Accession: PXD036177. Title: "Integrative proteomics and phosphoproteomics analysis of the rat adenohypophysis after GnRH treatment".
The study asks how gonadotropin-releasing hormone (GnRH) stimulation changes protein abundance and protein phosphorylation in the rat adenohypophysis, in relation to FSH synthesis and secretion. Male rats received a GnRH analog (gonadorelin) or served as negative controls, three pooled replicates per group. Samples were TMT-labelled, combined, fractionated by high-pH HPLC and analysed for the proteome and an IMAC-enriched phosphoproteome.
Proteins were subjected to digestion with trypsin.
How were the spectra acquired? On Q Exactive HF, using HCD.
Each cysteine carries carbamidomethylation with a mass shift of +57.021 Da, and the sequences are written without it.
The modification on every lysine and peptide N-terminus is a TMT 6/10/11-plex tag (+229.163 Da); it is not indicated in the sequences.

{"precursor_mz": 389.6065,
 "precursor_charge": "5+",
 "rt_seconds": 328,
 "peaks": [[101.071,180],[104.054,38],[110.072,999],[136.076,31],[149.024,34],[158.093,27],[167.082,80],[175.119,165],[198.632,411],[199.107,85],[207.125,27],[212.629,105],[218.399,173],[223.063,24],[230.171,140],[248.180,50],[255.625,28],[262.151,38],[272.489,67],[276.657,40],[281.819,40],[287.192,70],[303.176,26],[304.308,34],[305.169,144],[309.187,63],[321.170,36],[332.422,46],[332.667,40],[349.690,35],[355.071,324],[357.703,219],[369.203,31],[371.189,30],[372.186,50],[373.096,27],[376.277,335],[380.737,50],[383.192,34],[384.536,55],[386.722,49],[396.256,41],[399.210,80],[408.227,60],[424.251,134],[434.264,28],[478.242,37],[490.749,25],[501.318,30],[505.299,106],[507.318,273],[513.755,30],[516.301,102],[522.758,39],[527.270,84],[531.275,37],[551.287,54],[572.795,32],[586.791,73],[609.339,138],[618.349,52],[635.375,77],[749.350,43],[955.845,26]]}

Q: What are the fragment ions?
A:
* 376.28 = y1
* 507.32 = y2
* 635.38 = y3
* 386.72 = y4 2+
* 551.29 = y7 2+
* 287.19 = b1
* 424.25 = b2
* 212.63 = b2 2+
* 276.66 = b4 2+
* 305.17 = b5 2+
* 281.82 = b7 3+
* 522.76 = b9 2+
* 586.79 = b10 2+
* 618.35 = y3-NH3
* 513.76 = b9-H2O 2+
* 396.26 = a2
* 101.07 = Q immonium
* 104.05 = M immonium
* 110.07 = H immonium
* 230.17 = tag ion

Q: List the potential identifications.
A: GHAGGPHSNQHQMK, 0.99